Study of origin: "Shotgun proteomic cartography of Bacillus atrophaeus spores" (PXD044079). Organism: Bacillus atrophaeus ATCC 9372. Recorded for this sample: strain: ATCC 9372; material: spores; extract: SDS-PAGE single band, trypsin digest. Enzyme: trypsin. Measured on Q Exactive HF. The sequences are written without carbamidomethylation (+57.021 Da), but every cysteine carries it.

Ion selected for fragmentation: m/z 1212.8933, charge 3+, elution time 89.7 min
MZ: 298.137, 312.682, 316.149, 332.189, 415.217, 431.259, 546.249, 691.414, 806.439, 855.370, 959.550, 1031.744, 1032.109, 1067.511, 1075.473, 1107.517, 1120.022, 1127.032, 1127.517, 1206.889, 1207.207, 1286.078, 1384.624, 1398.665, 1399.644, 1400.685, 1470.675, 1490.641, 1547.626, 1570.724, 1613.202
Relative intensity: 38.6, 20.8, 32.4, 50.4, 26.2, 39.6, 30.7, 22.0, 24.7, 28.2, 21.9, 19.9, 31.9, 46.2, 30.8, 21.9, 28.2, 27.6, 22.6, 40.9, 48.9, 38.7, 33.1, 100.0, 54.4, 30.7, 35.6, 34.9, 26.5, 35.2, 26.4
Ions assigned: 1398.67: y13, 332.19: y3, 1207.21: precursor-17^3+, 1067.51: b10, 1206.89: precursor-18^3+, 431.26: y4, 298.14: b3-18, 1570.72: y15, 1384.62: b13, 316.15: b3, 1075.47: b21-18^2+, 546.25: b5, 1120.02: b22^2+, 1127.03: y22^2+, 415.22: b4, 806.44: y7, 691.41: y6, 1107.52: y10
Sequence: DSLVMLGDHVTTDAGTGCVHTAPGHGEDDFIVGQK
Est. probability: 90%
Mods: only the fixed ones; Formula: C153H238N44O55S2; Monoisotopic mass: 3635.6621 Da; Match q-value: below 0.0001; Neutral mass: 3635.658 Da; Residues the ladder does not order: D1-L3, L6-V10, T11-D13, A14-H20, T21-A22, P23-H25, G26-D28, F30-I31, G33-K35